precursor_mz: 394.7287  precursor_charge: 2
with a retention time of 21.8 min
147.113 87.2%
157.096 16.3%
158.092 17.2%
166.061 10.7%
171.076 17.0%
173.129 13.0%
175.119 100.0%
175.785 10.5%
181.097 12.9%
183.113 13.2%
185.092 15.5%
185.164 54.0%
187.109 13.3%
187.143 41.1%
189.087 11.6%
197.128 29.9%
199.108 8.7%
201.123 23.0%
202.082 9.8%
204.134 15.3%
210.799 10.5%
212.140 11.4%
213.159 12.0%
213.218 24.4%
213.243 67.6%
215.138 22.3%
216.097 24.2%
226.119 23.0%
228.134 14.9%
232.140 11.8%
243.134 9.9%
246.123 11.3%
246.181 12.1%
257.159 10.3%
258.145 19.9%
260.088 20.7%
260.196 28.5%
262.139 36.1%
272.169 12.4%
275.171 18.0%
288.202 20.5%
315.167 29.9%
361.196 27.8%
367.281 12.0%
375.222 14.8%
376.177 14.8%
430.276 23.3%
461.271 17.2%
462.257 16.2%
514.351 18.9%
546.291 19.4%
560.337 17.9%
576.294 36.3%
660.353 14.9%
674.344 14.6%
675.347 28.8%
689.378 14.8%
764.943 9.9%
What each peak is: y1 147.113 | a2 185.164 | y5 576.294 | y2 262.139 | internal LNS 315.167 | y4 462.257 | y3 375.222 | y6 689.378 | b2 213.159
First choice: VLNSLDK 0.90; alternatively VLTAEQK 0.05
More than one peptide fits the precursor and some of the fragments.
Modified residues: none
Molecular formula: C34H61N9O12
Theoretical neutral mass: 787.4440 Da
Precursor mass error: -1.4 ppm
Bonds covered: 6 of 6
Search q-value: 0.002
Observed mass: 787.443 Da
Order not shown by the fragments: none

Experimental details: Species: Homo sapiens. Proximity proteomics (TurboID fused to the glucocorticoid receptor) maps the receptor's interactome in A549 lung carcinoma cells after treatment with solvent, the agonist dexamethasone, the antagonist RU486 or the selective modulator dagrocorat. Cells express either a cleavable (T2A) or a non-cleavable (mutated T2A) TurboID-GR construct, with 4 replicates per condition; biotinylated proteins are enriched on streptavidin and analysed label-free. Sample details: strain: A549; material: cells; extract: streptavidin pull-down of biotinylated proteins. Peptides were generated by digestion with trypsin. Mass spectrometer Q Exactive HF, fragmentation HCD.